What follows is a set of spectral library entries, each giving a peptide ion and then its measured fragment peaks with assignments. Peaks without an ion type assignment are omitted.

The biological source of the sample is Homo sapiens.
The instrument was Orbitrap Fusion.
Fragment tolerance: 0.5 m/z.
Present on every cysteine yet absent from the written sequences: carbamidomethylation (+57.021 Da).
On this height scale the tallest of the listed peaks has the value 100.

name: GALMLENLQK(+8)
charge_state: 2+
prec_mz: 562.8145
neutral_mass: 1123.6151
peak_mz: [129.1, 137.1, 155.1, 242.1, 265.1, 266.1, 283.1, 356.2, 396.2, 510.3, 511.2, 621.3, 639.3, 640.4, 752.4, 753.5, 883.4, 884.4]
int: [30, 44, 44, 94, 21, 29, 29, 15, 23, 34, 16, 28, 52, 18, 100, 41, 61, 34]
ann: ["b2", "y1-H2O", "y1", "b3", "y2-H2O", "y2-NH3", "y2", "b4-NH3", "y3", "y4", "y4 iso1", "y5-H2O", "y5", "y5 iso1", "y6", "y6 iso1", "y7", "y7 iso1"]
P(correct): 99%

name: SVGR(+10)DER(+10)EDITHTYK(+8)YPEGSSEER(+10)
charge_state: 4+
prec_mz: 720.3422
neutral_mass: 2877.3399
peak_mz: [185.1, 314.2, 450.6, 525.3, 639.8, 654.3, 660.5, 674.3, 708.5, 749.9, 803.3, 804.2, 840.6, 900.4, 901.3, 908.2, 990.3, 1063.4, 1064.4]
int: [11, 11, 32, 24, 14, 49, 72, 26, 13, 19, 24, 11, 30, 100, 44, 29, 12, 20, 15]
ann: ["y1", "y2", "y8^2", "b5", "b11^2", "b6", "b16^3", "y6", "b12^2", "b13-H2O^2", "y7", "y7 iso1", "b14^2", "y8", "y8 iso1", "y15^2 or b15^2", "b16^2", "y9", "y9 iso1"]
P(correct): 99%

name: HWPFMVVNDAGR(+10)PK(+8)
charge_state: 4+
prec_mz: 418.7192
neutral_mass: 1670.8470
peak_mz: [155.1, 159.1, 252.1, 273.9, 296.2, 324.2, 388.2, 421.2, 437.7, 475.3, 546.3, 547.3, 568.3, 569.3, 643.3, 661.3, 671.3, 699.2, 757.4, 758.4, 775.4, 776.4, 874.5]
int: [9, 16, 16, 12, 61, 100, 10, 14, 9, 34, 50, 10, 30, 9, 8, 38, 10, 8, 8, 18, 62, 16, 16]
ann: ["y1", "Imm-W", "y2", "y5^2", "a2", "b2", "y7^2", "b3", "y8^2", "y4", "y5", "y5 iso1", "b4", "b4 iso1", "y6-H2O", "y6", "a5", "b5", "y7-H2O", "y7-NH3", "y7", "y7 iso1", "y8"]
P(correct): 99%

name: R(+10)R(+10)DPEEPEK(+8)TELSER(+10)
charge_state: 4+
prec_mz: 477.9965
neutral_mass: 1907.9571
peak_mz: [167.2, 185.2, 224.7, 337.6, 383.2, 401.3, 402.2, 423.0, 430.2, 448.3, 514.3, 515.4, 554.2, 583.4, 643.4, 644.4, 744.4, 745.4, 785.4, 1106.6]
int: [14, 29, 100, 13, 7, 38, 55, 9, 13, 11, 56, 62, 11, 32, 35, 11, 28, 11, 8, 12]
ann: ["y1-H2O or b2^2", "y1", "b3^2", "y8^3 or b5^2", "y3-H2O", "y3", "b6^2", "b10^3", "b3-H2O", "b3", "y4", "b8^2", "y9^2", "b9^2", "y5", "y5 iso1", "y6", "y6 iso1", "b6-H2O", "y9"]
P(correct): 99%